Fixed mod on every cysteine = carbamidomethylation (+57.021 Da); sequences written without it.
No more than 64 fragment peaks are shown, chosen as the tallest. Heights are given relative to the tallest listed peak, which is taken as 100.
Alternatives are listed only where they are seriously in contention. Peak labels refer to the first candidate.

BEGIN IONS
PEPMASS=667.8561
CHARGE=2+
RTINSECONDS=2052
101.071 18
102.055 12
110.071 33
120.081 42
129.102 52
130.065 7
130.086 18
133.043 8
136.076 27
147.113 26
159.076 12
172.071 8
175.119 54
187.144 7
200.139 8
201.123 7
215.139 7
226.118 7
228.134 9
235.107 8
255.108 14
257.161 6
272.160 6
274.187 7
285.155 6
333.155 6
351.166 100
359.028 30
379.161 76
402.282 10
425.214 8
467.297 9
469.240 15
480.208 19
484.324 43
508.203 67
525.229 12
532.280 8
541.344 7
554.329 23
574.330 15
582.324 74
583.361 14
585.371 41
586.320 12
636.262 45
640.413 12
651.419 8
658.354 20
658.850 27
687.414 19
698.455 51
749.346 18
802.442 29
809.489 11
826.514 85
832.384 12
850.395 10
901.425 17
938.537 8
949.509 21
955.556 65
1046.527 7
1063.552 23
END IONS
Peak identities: 175.12 [y1], 274.19 [y2], 402.28 [y3], 574.33 [y5], 687.41 [y6], 802.44 [y7], 949.51 [y8], 1063.55 [y9], 532.28 [y9++], 159.08 [b2], 272.16 [b3], 257.16 [y2-NH3], 1046.53 [y9-NH3], 658.85 [p-H2O++], 120.08 [F immonium]
Assignment: TGLNFDLGDKVR - 99%
Mods: none
Formula: C58H95N17O19
Calculated monoisotopic mass: 1333.6990 Da
Intensity explained: 19%
Bonds covered: 9 of 11
Order not fixed by the main ion series: T1-G2, G8-D9

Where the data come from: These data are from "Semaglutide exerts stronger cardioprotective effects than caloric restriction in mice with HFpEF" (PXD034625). organism=Mus musculus. Sample details: material: blood plasma. The proteins were cleaved with trypsin. Fragmentation mode: HCD.